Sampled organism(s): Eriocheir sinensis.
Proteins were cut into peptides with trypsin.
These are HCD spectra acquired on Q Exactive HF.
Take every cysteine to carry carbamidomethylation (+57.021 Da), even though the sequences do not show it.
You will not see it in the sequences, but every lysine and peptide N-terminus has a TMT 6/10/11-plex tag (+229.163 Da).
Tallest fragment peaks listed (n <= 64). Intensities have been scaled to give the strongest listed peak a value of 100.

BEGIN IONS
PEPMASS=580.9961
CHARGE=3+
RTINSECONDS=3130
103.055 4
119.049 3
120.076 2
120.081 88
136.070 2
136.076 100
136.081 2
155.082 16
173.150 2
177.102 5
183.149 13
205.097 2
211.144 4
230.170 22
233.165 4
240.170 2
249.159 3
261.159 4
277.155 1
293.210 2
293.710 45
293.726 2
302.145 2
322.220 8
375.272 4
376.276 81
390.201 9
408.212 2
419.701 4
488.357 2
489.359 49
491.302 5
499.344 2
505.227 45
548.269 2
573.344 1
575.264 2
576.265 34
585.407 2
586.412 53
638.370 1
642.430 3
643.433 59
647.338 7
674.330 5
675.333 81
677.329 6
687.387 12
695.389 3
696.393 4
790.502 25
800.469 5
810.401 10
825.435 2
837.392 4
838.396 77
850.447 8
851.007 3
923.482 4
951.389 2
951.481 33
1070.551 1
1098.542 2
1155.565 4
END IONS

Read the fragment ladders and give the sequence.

Precursor at m/z 580.9961 and 3+, hence neutral mass 1739.966 Da.

The y series goes from the C-terminus, and its starting value is water plus a proton (19.018):
y1 376.276: +357.258 = K(+229.16)
y2 489.359: +113.083 = L/I
y3 586.412: +97.053 = P
y4 643.433: +57.021 = G
y5 790.502: +147.069 = F
Step from the last y ion to MH+: 950.47 = a gap, not read here

With a proton (1.007) as the starting point, the b ladder from the N-terminus reads:
b1 390.201: +389.194 = C(+57.02) with the terminal +229.16
b2 505.227: +115.026 = perhaps D
b3 576.265: +71.038 = A
b4 675.333: +99.068 = V
b5 838.396: +163.063 = Y
b6 951.481: +113.085 = L/I
b7 1098.542: +147.061 = F
b8 1155.565: +57.023 = G
From the final b ion to the whole peptide (MH+ minus water): 567.40 = a gap, not read here

The steps fix C(115.026 Da)AVYLFGPLK, where a mass stands for residues that they leave open. Any L could be I.

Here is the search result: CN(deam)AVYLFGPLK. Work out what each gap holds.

N(deam) weighs 115.027, for the gap of 115.026.
Calculated mass 1739.969 Da; observed 1739.966 Da.

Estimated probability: 0.99
Ion assignments: Imm-Y 136.076, Imm-F 120.081, y1 376.276, b4 675.333, b5 838.396, y4 643.433, y3 586.412, y2 489.359, y3(2+) 293.710, b2 505.227, b3 576.265, b6 951.481, y5 790.502, whole tag 230.170, int. GP 155.082, int. PL-28 183.149, a5 810.401, b1 390.201, y4(2+) 322.220, a4 647.338, int. FG-28 177.102, int. LF-28 233.165, a6 923.482, int. PL 211.144, b8 1155.565, int. LF 261.159, int. YL-28 249.159, b7 1098.542, int. FG 205.097, a3 548.269, int. YL 277.155, a7 1070.551